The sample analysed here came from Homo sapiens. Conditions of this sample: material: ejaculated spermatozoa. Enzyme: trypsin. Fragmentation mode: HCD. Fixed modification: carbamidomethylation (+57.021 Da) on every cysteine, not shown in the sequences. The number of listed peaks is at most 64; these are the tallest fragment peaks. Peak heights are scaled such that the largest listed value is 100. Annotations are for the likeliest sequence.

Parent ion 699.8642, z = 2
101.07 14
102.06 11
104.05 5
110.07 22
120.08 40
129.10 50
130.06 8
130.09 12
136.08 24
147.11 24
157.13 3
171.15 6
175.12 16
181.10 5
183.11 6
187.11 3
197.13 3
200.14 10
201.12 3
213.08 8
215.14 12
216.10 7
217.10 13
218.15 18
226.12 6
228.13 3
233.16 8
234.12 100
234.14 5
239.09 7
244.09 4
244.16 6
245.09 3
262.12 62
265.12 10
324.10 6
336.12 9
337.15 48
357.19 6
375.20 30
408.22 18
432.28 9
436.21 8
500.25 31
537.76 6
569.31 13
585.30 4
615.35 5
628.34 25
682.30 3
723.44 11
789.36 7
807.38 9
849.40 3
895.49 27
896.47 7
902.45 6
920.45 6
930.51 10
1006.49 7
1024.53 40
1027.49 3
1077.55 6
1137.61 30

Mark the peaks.
147.11 y1, 218.15 y2, 432.28 y4, 723.44 y6, 895.49 y8, 1024.53 y9, 1137.61 y10, 569.31 y10^2, 262.12 b2, 375.20 b3, 129.10 y1-H2O, 130.09 y1-NH3, 200.14 y2-H2O, 201.12 y2-NH3, 245.09 b2-NH3, 357.19 b3-H2O, 234.12 a2, 197.13 internal TI-H2O, 215.14 internal TI, 336.12 internal GDY, 102.06 Imm-E, 120.08 Imm-F, 136.08 Imm-Y

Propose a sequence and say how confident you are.
  NFIEGDYKTIAK [99%]

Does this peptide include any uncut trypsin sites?
Count: 1. Location: after K8.

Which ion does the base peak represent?
The identity of the m/z 234.12 peak is a2: the first 2 residues (NF), charge 1+, minus CO.

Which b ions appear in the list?
b2 and b3.

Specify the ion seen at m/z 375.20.
Identity of m/z 375.20: b3 - the first 3 residues (NFI), charge 1+.